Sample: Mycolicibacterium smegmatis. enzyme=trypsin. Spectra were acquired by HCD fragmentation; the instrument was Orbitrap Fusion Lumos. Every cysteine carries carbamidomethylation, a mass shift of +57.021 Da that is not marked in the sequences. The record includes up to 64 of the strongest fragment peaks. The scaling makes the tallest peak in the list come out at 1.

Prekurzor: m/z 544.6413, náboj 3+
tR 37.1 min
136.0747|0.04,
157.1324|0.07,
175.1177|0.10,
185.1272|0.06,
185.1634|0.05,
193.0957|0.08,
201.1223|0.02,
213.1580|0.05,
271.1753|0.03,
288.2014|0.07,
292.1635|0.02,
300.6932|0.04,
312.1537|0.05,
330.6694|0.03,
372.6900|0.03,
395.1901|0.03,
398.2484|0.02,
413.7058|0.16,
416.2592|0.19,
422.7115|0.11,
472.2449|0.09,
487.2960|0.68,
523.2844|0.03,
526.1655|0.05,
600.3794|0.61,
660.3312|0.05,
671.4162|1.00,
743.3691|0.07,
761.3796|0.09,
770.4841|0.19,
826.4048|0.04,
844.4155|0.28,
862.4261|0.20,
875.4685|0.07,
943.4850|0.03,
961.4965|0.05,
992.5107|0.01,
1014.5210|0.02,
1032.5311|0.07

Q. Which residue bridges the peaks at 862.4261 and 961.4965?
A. The residue matching the gap of 99.0704 is valine (V), residue mass 99.0684.

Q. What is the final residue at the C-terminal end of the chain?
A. The residue is arginine (R).

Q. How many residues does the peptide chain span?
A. The peptide is 15 residues long.

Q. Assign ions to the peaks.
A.
y1 +R 175.1177
y2 +I 288.2014
y3 +Q 416.2592
y4 +A 487.2960
y5 +L 600.3794
y5++ 300.6932
y6 +A 671.4162
y7 +V 770.4841
b6 660.3312
b6++ 330.6694
b7 +T 761.3796
b8 +T 862.4261
b9 +V 961.4965
b10 +A 1032.5311
y2-NH3 271.1753
y3-H2O 398.2484
b7-H2O 743.3691
b8-H2O 844.4155
b8-H2O++ 422.7115
b9-H2O 943.4850
b9-H2O++ 472.2449
b10-H2O 1014.5210
a2 193.0957
internal-AL-CO 157.1324
internal-AL 185.1272
internal-TV 201.1223
internal-YK 292.1635
internal-PVD 312.1537
imm. Y 136.0747

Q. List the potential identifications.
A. GYKPVDTTVALAQIR, probability 99%